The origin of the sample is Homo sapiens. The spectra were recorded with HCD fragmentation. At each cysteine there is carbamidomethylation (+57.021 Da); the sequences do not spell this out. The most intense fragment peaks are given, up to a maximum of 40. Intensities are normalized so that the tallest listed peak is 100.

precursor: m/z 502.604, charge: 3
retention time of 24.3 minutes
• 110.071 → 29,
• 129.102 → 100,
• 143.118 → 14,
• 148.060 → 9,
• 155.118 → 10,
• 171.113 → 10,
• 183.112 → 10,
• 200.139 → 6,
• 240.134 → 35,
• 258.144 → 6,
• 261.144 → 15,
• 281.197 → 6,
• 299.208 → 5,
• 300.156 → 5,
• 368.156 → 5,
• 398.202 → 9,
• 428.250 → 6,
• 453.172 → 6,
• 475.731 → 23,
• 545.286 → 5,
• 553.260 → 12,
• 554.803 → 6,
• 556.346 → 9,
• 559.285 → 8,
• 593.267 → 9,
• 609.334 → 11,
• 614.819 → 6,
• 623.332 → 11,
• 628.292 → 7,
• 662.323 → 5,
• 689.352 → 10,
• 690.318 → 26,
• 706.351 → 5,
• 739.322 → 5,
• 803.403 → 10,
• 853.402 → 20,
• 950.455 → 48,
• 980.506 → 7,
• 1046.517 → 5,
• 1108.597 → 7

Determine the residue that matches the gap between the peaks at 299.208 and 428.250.
Spacing 129.042 -> glutamate (E), residue mass 129.043.

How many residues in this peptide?
A total of 13 residues.

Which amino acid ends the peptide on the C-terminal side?
Glutamate, i.e. E.

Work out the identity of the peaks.
y1 +E (148.060), y2 +I (261.144), y3 +H (398.202), y5 +TE (628.292), y7 +PQ (853.402), y8 +P (950.455), y8++ (475.731), y12++ (689.352), b2 +KA (200.139), b3 +V (299.208), b4 +E (428.250), b5 +K (556.346), b10 (1108.597), b10++ (554.803), b11++ +H (623.332), y6-NH3 (739.322), b2-NH3 (183.112), b3-H2O (281.197), b11-NH3++ (614.819), int AV-CO (143.118), int AV (171.113), int EK-H2O (240.134), int EK (258.144), int AVE (300.156), int TEH (368.156), int PPQTE (553.260), int PQTEH (593.267), int PPQTEH (690.318), int PQTEHI (706.351), immonium H (110.071)

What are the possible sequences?
KAVEKPPQTEHIE, very high, 99%

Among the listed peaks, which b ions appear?
b2, b3, b4, b5, b10 and b11.

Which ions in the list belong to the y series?
y1, y2, y3, y5, y7, y8 and y12.

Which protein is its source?
Liver carboxylesterase 1 (CES1, P23141), residues 554 to 566.